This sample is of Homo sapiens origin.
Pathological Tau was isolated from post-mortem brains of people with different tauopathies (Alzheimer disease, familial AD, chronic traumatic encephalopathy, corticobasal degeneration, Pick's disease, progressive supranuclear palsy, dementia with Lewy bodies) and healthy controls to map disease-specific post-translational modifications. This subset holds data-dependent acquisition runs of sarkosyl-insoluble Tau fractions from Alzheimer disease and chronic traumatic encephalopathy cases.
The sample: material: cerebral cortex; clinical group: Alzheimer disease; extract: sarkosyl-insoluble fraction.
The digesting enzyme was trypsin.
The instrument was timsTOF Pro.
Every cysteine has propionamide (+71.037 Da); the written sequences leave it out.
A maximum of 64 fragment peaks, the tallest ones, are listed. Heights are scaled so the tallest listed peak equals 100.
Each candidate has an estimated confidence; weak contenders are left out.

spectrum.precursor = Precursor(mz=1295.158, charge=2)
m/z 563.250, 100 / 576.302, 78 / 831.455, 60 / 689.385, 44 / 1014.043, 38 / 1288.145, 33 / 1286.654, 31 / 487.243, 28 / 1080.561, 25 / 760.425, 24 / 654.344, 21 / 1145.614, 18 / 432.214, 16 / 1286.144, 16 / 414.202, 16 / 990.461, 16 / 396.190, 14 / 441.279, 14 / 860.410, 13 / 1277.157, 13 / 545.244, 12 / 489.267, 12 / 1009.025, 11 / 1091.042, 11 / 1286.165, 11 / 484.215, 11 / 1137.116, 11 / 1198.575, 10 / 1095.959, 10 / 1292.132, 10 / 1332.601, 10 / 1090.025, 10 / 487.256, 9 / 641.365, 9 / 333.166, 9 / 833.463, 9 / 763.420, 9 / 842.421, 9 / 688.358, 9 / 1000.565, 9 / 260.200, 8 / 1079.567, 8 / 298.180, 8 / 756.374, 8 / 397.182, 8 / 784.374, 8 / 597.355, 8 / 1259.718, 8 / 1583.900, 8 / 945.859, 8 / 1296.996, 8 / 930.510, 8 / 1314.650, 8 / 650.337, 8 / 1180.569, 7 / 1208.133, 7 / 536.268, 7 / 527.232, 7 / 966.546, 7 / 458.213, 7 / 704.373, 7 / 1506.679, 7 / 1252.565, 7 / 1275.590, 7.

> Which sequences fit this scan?
SSGSLMPSLENLDLSQVAAISNDLK
Estimated probability: 0.99
Also possible: none in contention

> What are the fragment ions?
260.200 y2
298.180 int PSL
414.202 b5-18
432.214 b5
489.267 y4
545.244 b6-18
563.250 b6
576.302 y5
689.385 y6
760.425 y7
831.455 y8
842.421 b9-18
860.410 b9
930.510 y9
1014.043 y19^2
1079.567 y20^2
1145.614 y11
1198.575 b12-18
1208.133 y23^2
1286.144 prec-18^2
1286.654 prec-17^2

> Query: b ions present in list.
b5, b6 and b9.

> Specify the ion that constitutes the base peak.
Ion b6 is the peak at m/z 563.250: the first 6 residues (SSGSLM), charge 1+.

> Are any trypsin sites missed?
Zero.